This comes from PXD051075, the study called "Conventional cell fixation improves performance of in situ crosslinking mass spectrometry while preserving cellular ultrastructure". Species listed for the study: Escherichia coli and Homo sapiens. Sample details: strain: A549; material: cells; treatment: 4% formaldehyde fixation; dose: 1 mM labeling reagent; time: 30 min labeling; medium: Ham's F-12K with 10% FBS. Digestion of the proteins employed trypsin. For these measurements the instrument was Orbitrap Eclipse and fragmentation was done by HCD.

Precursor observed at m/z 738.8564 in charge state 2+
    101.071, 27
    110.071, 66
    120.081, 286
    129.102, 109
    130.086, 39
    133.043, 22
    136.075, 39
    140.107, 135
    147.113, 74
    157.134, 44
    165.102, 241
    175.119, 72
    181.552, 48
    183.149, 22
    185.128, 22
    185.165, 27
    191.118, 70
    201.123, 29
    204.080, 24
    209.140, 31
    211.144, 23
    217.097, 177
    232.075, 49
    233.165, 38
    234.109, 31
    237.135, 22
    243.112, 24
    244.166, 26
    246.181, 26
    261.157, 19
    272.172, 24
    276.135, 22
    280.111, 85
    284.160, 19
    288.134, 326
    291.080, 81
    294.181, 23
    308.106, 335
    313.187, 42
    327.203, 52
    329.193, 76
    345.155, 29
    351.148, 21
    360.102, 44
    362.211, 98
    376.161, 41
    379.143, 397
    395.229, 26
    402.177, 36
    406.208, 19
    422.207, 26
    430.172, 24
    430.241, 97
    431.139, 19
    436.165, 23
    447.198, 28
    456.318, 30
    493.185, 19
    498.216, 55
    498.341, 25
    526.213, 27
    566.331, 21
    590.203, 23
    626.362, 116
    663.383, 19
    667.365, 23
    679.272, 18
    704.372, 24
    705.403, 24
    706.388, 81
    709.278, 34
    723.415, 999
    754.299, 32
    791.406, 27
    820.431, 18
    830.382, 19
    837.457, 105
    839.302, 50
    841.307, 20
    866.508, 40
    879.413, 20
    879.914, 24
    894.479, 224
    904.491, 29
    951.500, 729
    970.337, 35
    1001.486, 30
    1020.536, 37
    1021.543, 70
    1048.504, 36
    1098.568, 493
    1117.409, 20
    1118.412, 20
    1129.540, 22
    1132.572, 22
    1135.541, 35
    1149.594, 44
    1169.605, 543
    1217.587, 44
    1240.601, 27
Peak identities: 175.119 = y1+ +R | 272.172 = y2+ +P | 329.193 = y3+ +G | 430.241 = y4+ +T | 626.362 = y6+ +PV | 723.415 = y7+ +P | 362.211 = y7++ | 837.457 = y8+ +N | 894.479 = y9+ +G | 951.500 = y10+ +G | 1098.568 = y11+ +F | 1169.605 = y12+ +A | 308.106 = b2+ +FC(+57.02) | 379.143 = b3+ +A | 526.213 = b4+ +F | 754.299 = b7+ +GGN | 705.403 = y7-H2O+ | 706.388 = y7-NH3+ | 820.431 = y8-NH3+ | 280.111 = a2+ | 351.148 = a3+ | 498.216 = a4+ | 201.123 = int(VT) | 204.080 = int(C(+57.02)A-CO) | 232.075 = int(C(+57.02)A) | 276.135 = int(AFG) | 294.181 = int(PPV) | 376.161 = int(FGGN) | 395.229 = int(PPVT) | 436.165 = int(C(+57.02)AFG) | 120.081 = immonium F | 133.043 = immonium C(cam)
Proposed sequence: FC(+57.02)AFGGNPPVTGPR - 0.99
Formula: C66H97N19O18S | Calculated mass: 1475.6980 Da | Mass error: +0.2 ppm | Share of listed intensity explained: 63% | Cleavages seen: 11 of 13 | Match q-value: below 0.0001 | Protein: DNA-directed RNA polymerase I subunit RPA34 (POLR1G, O15446) | Precursor neutral mass: 1475.698 Da